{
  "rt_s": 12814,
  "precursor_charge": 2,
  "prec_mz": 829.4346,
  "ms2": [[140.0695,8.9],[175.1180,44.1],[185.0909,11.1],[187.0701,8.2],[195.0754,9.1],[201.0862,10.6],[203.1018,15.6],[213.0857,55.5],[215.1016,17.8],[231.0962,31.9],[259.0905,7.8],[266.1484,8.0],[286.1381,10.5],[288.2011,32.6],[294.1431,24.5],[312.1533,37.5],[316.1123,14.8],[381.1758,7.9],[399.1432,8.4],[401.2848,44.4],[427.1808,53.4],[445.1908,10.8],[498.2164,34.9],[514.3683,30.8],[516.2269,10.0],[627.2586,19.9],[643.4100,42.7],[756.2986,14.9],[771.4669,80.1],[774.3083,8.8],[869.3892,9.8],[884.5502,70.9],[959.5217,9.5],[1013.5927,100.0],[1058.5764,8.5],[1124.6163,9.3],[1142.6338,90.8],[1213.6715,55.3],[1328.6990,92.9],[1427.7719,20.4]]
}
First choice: ETLDAQ(deam)DLQELLIR, 50%; or ETLDADQ(deam)LQELLIR, 45%
Assignments (best match): y6+ at 771.47; y7+ at 884.55; b2-H2O+ at 213.09; y3+ at 401.28; y1+ at 175.12; y5+ at 643.41; y2+ at 288.20; b2+ at 231.10; y4+ at 514.37; y12+ at 1427.77; a2+ at 203.10; b7-H2O+ at 756.30; int DAQ(deam) at 316.11; int AQ(deam) at 201.09; b8-H2O+ at 869.39; b7+ at 774.31; int DA at 187.07

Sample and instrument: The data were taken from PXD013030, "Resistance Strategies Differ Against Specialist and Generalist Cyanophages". The sample: organism: Synechococcus; treatment: cyanophage infection. Digestion was done with trypsin. MS/MS on Q Exactive, fragmentation by HCD.